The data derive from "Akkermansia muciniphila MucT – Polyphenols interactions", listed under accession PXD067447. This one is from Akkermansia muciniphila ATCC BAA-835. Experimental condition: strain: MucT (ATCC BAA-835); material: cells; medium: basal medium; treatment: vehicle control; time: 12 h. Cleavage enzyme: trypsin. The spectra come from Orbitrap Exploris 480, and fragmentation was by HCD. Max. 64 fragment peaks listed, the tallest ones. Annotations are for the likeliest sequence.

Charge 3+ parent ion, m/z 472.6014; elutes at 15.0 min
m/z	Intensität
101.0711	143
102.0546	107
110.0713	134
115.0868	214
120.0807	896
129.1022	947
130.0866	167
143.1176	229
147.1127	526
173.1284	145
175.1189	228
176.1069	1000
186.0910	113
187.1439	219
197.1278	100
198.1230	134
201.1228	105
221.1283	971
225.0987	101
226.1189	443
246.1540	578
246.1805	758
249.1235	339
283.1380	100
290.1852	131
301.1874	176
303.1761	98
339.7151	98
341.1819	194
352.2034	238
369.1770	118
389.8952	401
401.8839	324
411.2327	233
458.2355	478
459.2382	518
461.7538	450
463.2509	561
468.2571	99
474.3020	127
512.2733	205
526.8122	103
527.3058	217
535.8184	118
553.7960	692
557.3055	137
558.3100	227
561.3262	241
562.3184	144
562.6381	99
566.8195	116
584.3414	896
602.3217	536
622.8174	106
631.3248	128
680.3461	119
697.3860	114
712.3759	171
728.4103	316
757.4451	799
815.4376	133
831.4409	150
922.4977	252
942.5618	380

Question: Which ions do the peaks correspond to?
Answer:
147.11: y1
246.18: y2
561.33: y5
757.45: y7
942.56: y9
535.82: y10^2
584.34: y11^2
389.90: y11^3
249.12: b2
129.10: y1-H2O
130.09: y1-NH3
526.81: y10-H2O^2
527.31: y10-NH3^2
221.13: a2
283.14: PQG internal
411.23: PQGK internal
512.27: PVVTD internal
101.07: imm Q
120.08: imm F

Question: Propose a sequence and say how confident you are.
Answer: FTPQGKPVVTDVK 99%